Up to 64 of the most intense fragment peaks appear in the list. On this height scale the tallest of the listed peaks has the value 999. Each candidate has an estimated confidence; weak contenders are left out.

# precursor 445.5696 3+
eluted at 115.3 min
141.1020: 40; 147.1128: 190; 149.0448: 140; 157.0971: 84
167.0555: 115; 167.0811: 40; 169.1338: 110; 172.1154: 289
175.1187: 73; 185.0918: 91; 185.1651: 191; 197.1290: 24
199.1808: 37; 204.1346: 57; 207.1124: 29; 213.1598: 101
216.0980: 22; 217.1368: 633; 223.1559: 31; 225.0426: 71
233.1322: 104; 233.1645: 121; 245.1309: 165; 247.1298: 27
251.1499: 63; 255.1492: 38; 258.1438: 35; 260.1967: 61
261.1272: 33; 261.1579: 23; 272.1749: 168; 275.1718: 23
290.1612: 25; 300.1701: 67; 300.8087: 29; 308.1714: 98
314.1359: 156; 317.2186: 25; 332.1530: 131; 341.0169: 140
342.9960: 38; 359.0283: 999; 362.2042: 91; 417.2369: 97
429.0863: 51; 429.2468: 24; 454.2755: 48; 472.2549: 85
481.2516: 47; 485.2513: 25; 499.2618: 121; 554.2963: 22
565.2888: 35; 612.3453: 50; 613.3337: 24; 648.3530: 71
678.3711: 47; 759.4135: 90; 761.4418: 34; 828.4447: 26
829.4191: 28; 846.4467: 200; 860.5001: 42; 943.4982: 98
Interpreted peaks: 147.1128 y1, 275.1718 y2, 362.2042 y3, 499.2618 y4, 612.3453 y5, 759.4135 y6, 846.4467 y7, 943.4982 y8, 472.2549 y8^2, 245.1309 b2, 258.1438 y2-17, 481.2516 y4-18, 829.4191 y7-17, 217.1368 a2, 485.2513 internal-SFIH
Assignment: MLFPSFIHSQK
Confidence in the match: 99%
Molecular formula: C63H95N15O15S; Error: +1.3 ppm; Share of listed intensity explained: 30%; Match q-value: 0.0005; Observed mass: 1333.687 Da; Specificity: one end was not made by the enzyme

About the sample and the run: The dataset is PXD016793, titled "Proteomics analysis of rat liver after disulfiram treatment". Taxon: Rattus norvegicus. Sample details: strain: Sprague-Dawley; material: liver; treatment: disulfiram; dose: 100 mg/kg body weight; medium: standard diet; time: 12 weeks. The proteins were cleaved with trypsin. Instrument: Q Exactive; fragmentation: HCD.